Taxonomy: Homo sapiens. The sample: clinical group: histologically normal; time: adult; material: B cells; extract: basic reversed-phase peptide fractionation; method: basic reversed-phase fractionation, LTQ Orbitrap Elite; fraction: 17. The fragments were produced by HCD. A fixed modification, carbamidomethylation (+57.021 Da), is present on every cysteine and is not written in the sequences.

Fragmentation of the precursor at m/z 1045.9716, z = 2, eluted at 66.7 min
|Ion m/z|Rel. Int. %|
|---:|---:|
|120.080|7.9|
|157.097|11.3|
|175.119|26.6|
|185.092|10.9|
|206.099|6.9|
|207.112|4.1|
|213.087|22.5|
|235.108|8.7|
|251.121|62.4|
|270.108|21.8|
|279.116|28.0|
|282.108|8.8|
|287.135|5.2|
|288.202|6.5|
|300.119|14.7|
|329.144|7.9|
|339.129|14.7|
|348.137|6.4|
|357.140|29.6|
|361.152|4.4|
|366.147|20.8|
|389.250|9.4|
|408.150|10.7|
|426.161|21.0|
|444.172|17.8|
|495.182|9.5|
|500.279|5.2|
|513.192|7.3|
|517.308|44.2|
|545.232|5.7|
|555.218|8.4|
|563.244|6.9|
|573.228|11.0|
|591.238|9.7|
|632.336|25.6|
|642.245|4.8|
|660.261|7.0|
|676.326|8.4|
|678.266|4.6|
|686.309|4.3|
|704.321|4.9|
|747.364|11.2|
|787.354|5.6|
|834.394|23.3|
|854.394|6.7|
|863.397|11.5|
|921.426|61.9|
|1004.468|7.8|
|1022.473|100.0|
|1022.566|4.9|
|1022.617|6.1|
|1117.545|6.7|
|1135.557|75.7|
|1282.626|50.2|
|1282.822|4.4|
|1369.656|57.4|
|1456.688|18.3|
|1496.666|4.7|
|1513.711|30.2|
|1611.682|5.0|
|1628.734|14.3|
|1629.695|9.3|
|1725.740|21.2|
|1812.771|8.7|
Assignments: 1022.473 y9 | 1135.557 y10 | 251.121 a2 | 921.426 y8 | 1369.656 y12 | 1282.626 y11 | 517.308 y4 | 1513.711 y14 | 357.140 int(SPDG) | 279.116 b2 | 175.119 y1 | 632.336 y5 | 834.394 y7 | 213.087 int(PD) | 270.108 int(PDG) | 366.147 b3 | 1456.688 y13 | 444.172 int(PDGSS) | 300.119 int(SPD) | 1628.734 y15 | 863.397 y16++ | 157.097 int(SP-CO) | 747.364 y6 | 185.092 int(SP) | 591.238 int(PDGSSF) | 389.250 y3 | 282.108 int(SPD-H2O) | 235.108 int(FS) | 676.326 y12-H2O++ | 120.080 F immonium | 1004.468 y9-H2O | 1117.545 y10-H2O | 854.394 y16-H2O++ | 288.202 y2 | 348.137 b3-H2O | 500.279 y4-NH3 | 207.112 int(FS-CO)
ID: MFSPDGSSFLTSSDDQTIR
Probability correct: 0.99
Elemental formula: C88H135N23O34S
Calculated mass: 2089.9262 Da
Error: +1.1 ppm
From protein: Apoptotic protease-activating factor 1 (APAF1, O14727)
Location: 889-907
Measured neutral mass: 2089.929 Da
Order not fixed by the main ion series: M1-F2